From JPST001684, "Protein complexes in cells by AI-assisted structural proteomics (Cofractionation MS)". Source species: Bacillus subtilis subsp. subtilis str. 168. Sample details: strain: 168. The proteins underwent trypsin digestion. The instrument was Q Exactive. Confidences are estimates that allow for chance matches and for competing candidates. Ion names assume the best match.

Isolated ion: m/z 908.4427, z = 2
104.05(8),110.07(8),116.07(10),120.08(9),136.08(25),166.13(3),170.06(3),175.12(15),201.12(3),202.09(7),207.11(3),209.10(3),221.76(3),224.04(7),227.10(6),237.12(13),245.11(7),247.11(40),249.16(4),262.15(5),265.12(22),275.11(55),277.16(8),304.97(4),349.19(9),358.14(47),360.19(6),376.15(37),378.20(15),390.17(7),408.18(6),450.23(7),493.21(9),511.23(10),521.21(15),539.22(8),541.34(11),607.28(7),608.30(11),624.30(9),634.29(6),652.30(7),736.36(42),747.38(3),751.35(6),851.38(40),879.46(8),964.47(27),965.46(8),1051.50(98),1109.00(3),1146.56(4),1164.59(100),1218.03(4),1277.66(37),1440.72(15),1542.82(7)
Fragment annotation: y1 = 175.12 | y2 = 262.15 | y3 = 349.19 | y4 = 450.23 | y6 = 608.30 | y7 = 736.36 | y8 = 851.38 | y9 = 964.47 | y10 = 1051.50 | y11 = 1164.59 | y12 = 1277.66 | y13 = 1440.72 | b2 = 275.11 | b3 = 376.15 | b4 = 539.22 | b5 = 652.30 | y11-H2O = 1146.56 | b3-H2O = 358.14 | b4-H2O = 521.21 | b5-H2O = 634.29 | b6-H2O = 747.38 | a2 = 247.11 | a4 = 511.23 | a5 = 624.30 | internal LS = 201.12 | internal E(me)T-H2O = 227.10 | internal TY-CO = 237.12 | internal E(me)T = 245.11 | internal YI-CO = 249.16 | internal TY = 265.12 | internal YI = 277.16 | internal TYI-H2O = 360.19 | internal TYI = 378.20 | internal E(me)TY-H2O = 390.17 | internal E(me)TY = 408.18 | immonium M = 104.05 | immonium Y = 136.08
Best hit: ME(me)TYILSLDQGTTSSR (0.85)
Modified residues: methylation on E2; Molecular formula: C76H126N20O29S; Calculated mass: 1814.8720 Da; Mass error: -0.7 ppm; Cleavages seen: 13 of 15; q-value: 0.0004; Protein: Glycerol kinase (glpK, P18157); Residues: 1-16; Organism: Bacillus subtilis